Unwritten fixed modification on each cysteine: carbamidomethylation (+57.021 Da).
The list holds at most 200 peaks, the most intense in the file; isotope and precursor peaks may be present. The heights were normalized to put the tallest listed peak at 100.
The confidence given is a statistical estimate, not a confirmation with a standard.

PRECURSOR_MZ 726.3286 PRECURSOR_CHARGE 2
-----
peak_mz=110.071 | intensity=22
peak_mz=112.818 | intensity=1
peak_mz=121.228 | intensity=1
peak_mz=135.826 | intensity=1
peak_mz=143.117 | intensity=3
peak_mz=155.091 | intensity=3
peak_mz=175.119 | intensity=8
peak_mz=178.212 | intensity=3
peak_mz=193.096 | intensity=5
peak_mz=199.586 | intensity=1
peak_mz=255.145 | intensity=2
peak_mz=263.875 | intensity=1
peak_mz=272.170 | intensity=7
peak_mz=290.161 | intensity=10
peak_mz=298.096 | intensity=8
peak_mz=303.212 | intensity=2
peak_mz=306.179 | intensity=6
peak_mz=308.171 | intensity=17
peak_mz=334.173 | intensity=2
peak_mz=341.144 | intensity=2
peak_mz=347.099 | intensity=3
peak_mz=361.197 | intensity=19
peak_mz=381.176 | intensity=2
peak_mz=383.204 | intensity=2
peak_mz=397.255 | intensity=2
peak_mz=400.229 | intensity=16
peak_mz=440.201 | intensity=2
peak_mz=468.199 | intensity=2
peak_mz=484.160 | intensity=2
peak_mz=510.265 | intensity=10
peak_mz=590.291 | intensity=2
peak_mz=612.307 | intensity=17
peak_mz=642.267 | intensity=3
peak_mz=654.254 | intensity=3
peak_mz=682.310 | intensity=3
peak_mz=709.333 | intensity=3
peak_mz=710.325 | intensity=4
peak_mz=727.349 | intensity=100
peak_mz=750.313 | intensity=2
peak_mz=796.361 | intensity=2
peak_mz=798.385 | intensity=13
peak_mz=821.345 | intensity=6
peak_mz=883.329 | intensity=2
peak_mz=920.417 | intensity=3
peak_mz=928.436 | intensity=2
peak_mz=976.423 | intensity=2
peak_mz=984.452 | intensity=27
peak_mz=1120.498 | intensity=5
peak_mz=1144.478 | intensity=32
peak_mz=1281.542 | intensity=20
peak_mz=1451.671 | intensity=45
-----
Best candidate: AVHCGEWPDQPR
Confidence in the match: almost certain, 99%
Modifications: only the fixed ones
Elemental formula: C62H90N20O19S
Monoisotopic mass: 1450.6412 Da
Error: +1.0 ppm
Share of listed intensity explained: 47%
Bond coverage: 8 of 11
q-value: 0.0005
Precursor neutral mass: 1450.643 Da
Stretches of unproven order: A1-V2, G5-E6, P8-D9
Fragment annotation: y1+ = 175.119, y2+ = 272.170, y3+ = 400.229, y5+ = 612.307, y6+ = 798.385, y8+ = 984.452, y9+ = 1144.478, y10+ = 1281.542, b3+ = 308.171, b4+ = 468.199, b6+ = 654.254, y2-NH3+ = 255.145, y3-NH3+ = 383.204, b3-H2O+ = 290.161, a2+ = 143.117, int HC = 298.096, int PDQ = 341.144, int CGE = 347.099, int HCGE = 484.160, imm. H = 110.071

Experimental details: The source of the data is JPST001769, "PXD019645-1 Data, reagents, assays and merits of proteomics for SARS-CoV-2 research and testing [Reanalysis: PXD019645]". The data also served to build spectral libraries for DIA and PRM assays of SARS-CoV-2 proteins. The peptides come from proteins digested with trypsin. Data acquired on Orbitrap Fusion Lumos.